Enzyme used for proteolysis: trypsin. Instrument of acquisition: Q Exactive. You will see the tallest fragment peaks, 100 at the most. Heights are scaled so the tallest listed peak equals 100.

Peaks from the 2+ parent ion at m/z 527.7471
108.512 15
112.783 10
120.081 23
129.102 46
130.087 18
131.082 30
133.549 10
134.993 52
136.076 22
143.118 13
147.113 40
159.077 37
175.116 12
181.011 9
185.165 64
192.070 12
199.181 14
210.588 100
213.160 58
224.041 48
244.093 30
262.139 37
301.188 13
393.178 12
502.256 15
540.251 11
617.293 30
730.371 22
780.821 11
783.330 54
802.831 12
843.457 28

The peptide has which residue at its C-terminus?
K (lysine).

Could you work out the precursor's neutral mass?
1053.480 Da = 2 × (m/z − 1.00728).

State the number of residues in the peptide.
9 residues in total.

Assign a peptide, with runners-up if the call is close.
TGIDQFMDK, 99%

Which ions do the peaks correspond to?
| m/z | ion |
|---|---|
| 147.113 | y1 |
| 262.139 | y2 |
| 393.178 | y3 |
| 540.251 | y4 |
| 783.330 | y6 |
| 159.077 | b2 |
| 129.102 | y1-18 |
| 130.087 | y1-17 |
| 131.082 | a2 |
| 120.081 | immonium F |